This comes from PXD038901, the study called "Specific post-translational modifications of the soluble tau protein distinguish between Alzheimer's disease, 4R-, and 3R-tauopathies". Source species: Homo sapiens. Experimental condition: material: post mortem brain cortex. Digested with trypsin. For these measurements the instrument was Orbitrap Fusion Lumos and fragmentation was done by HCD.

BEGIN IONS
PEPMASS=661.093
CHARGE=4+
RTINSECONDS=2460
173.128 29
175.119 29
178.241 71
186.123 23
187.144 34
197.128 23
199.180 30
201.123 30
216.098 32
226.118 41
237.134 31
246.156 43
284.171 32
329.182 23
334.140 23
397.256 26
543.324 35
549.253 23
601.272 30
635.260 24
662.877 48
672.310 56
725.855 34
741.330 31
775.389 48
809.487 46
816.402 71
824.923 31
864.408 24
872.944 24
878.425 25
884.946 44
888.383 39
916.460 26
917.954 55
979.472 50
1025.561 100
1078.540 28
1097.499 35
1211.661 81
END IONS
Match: VHSYNASETSQLLSVSEGELILHK
Match probability: 90%
Chemical formula: C115H185N31O40 | Bonds covered: 10 of 23 | Neutral mass: 2640.343 Da
Annotated peaks:
m/z 1025.561: y9
m/z 1211.661: y11
m/z 672.310: b6
m/z 662.877: y12^2
m/z 809.487: y7
m/z 888.383: b8
m/z 284.171: y2
m/z 237.134: b2
m/z 741.330: b7-H2O
m/z 601.272: b5
m/z 397.256: y3
m/z 329.182: internal SQL